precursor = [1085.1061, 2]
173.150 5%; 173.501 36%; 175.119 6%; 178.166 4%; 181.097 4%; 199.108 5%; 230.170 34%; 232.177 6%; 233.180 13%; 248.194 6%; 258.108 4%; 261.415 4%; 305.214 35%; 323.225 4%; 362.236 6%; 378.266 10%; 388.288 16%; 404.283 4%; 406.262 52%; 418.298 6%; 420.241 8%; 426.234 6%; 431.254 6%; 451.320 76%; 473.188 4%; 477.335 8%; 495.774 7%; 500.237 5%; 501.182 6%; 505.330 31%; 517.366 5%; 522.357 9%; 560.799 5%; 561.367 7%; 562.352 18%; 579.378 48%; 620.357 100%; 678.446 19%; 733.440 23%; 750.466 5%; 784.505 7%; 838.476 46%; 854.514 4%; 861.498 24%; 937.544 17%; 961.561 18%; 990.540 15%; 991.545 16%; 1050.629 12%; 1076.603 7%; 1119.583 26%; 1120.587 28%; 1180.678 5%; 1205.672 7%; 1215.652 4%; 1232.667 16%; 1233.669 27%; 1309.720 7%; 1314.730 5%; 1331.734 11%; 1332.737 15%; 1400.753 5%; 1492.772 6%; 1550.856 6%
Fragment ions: 451.320 is y1, 579.378 is y2, 678.446 is y3, 838.476 is y4, 937.544 is y5, 1050.629 is y6, 406.262 is b1, 505.330 is b2, 620.357 is b3, 733.440 is b4, 861.498 is b5, 990.540 is b6, 1119.583 is b7, 1232.667 is b8, 1331.734 is b9, 561.367 is y2-H2O, 562.352 is y2-NH3, 1215.652 is b8-NH3, 378.266 is a1, 477.335 is a2, 1076.603 is precursor-NH3(2+), 258.108 is internal QE, 500.237 is internal LQEE, 305.214 is cleaved tag, 991.545 is b6+i, 1120.587 is b7+i, 1332.737 is b9+i
Peptide call: (tmtpro)-TVDLQEELVC(cam)VQK(tmtpro) (99%)
Modifications: a TMTpro tag on the N-terminus, carbamidomethylation on C10 and a TMTpro tag on K13
Theoretical neutral mass: 2168.2008 Da
Error: -1.5 ppm
Intensity explained: 68%
Backbone bonds with an ion: 12 of 12
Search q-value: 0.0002
Protein match: Golgin B1 (Golgb1, G3V6A8)
Organism: Rattus norvegicus

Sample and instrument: In terms of species, the sample is from Rattus norvegicus. Enzyme: trypsin. MS2 spectra: HCD, acquired on Orbitrap Fusion.